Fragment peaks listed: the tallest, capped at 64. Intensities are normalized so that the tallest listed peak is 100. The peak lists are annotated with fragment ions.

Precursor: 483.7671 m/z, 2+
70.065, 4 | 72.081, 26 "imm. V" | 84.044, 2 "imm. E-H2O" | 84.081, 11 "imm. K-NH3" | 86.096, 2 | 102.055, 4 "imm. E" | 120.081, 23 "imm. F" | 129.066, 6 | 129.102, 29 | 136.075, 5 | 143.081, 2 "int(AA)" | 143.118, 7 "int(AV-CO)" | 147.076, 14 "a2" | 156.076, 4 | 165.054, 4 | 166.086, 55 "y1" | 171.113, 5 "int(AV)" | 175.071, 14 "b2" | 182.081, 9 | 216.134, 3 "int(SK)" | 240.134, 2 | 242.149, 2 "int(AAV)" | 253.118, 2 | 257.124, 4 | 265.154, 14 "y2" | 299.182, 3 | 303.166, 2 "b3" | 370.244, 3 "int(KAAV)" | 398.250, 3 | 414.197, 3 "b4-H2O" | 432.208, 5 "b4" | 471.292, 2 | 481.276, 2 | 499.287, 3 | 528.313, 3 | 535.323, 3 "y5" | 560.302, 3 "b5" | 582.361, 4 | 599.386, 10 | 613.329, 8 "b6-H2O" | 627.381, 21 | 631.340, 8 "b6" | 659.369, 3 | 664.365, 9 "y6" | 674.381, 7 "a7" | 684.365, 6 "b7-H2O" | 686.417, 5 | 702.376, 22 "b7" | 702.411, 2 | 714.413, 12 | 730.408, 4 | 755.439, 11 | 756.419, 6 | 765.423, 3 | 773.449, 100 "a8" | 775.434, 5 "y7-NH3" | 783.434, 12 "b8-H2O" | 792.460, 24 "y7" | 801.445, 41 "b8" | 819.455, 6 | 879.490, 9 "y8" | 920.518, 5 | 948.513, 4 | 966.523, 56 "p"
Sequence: SSKEKAAVF, 0.99
Modifications: none
Formula: C43H71N11O14
Monoisotopic mass: 965.5182 Da
Intensity explained: 74%
Organism: Homo sapiens
Precursor neutral mass: 965.520 Da
Residues the ladder does not order: none

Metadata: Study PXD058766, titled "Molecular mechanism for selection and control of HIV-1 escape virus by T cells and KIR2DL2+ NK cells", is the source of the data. Organisms in this study: Homo sapiens and Human immunodeficiency virus 1. Conditions of this sample: strain: CD4.221-C*12:02; material: B lymphoblastoid cells; treatment: HIV-1 NL4-3 infection; genotype: virus wild type; time: 3 days post infection; extract: HLA class I peptides (W6/32 immunoprecipitation); fraction: odd fraction pool. Digestion enzyme: none used. Instrument | Q Exactive HF.